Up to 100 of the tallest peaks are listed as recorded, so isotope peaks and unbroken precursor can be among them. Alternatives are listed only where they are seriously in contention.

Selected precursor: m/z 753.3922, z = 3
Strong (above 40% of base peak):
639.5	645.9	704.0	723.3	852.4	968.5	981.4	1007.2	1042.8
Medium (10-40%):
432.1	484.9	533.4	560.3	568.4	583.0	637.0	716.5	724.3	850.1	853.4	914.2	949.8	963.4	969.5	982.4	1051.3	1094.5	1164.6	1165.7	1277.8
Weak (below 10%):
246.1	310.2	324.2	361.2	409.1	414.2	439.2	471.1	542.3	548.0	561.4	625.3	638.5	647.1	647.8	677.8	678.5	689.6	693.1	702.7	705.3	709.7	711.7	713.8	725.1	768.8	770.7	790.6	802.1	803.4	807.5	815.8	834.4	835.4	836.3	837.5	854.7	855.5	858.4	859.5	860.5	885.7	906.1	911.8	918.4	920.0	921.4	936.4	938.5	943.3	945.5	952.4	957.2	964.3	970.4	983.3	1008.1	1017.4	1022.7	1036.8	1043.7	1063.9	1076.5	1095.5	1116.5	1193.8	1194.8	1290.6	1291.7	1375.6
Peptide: no confident match
Precursor neutral mass: 2257.155 Da

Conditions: Species in the dataset: Mus musculus and Rattus norvegicus. Recorded for this sample: method: Orbitrap Elite, nanoLC-MS/MS, CID top-10, positive; genotype: wild type; treatment: affinity purification with anti-His-tag antibody. The digesting enzyme was trypsin. Ion dissociation was performed by CID. Fragment m/z values are accurate only to about 0.5.